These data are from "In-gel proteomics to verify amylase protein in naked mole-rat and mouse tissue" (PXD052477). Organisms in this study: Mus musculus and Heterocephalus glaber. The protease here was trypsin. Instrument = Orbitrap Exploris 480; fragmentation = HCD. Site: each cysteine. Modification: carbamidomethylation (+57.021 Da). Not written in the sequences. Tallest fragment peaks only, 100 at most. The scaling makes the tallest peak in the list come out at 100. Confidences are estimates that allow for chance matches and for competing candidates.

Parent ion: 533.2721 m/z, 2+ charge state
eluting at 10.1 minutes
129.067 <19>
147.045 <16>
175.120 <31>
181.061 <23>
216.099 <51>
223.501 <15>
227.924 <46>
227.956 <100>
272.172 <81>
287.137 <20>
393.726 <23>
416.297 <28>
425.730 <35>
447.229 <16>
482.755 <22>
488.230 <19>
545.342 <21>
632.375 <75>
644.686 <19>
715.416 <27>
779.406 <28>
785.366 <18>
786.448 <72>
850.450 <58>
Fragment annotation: {"175.12": "y1", "416.30": "y3", "545.34": "y4", "632.38": "y5", "779.41": "y6", "850.45": "y7", "425.73": "y7²⁺", "482.76": "y8²⁺", "216.10": "b2", "287.14": "b3", "715.42": "y6-CH4SO", "786.45": "y7-CH4SO", "393.73": "y7-CH4SO²⁺"}
Call: TNAM(ox)SEIKR
Chance of being right: 99%
Competing matches: n/a
PTMs: oxidation on M4
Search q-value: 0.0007
Neutral mass: 1064.530 Da
Order taken from the database: I7-K8